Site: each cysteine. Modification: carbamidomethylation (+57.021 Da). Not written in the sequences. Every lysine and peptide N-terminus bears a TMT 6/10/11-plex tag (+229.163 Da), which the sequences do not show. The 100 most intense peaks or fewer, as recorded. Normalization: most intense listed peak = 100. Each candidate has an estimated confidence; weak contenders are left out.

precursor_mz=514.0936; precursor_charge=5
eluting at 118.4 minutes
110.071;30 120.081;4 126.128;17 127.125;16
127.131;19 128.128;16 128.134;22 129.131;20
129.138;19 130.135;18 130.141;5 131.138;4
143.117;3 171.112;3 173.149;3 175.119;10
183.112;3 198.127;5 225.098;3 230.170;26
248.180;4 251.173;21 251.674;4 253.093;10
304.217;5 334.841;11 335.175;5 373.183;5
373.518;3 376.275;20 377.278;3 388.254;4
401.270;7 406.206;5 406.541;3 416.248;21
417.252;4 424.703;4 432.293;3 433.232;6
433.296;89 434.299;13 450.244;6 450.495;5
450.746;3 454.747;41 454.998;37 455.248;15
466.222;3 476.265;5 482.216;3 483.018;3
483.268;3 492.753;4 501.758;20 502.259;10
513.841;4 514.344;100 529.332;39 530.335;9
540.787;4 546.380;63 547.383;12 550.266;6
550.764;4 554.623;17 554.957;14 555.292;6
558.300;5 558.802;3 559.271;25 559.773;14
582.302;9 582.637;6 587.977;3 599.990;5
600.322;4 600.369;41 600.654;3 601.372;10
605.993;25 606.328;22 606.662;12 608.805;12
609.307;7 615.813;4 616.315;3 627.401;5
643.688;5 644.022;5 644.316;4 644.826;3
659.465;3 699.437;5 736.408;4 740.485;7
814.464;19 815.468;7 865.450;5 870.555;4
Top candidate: WLAVDHENVRPDM[Oxidation]VLLGK - fairly confident
PTMs: oxidation on M13
Formula: C110[13C]8H190N28[15N]2O31S
Mass error: +6.7 ppm
Share of listed intensity explained: 52%
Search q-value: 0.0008
Protein: Ornithine aminotransferase, mitochondrial (Oat, P29758)
Residues: 275-292
Order taken from the database: N8-D12, M13-V14
Peak labels:
110.07: Imm-H
126.13: reporter
127.13: reporter
127.13: reporter
128.13: reporter
128.13: reporter
129.13: reporter
129.14: reporter
130.14: reporter
130.14: reporter
131.14: reporter
143.12: int. AV-CO
171.11: int. AV
225.10: int. DH-CO
230.17: whole tag
253.09: int. DH
376.28: y1
377.28: y1 isotope
388.25: a1
416.25: b1
417.25: b1 isotope
433.30: y2
434.30: y2 isotope
476.27: b6++
529.33: b2
530.34: b2 isotope
540.79: b7++
546.38: y3
547.38: y3 isotope
554.62: b12+++
554.96: b12+++ isotope
555.29: b12+++ 2nd isotope
600.37: b3
601.37: b3 isotope
659.47: y4
699.44: b4
814.46: b5
815.47: b5 isotope

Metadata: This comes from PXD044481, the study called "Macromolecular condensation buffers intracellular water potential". The sample was prepared from Mus musculus. Sample conditions: material: primary lung fibroblasts; tmt channels: control, hypoosmotic, hyperosmotic, low temperature, high temperature (duplicates) mixed in one run. The proteins were cleaved with trypsin. Acquisition: HCD on Q Exactive.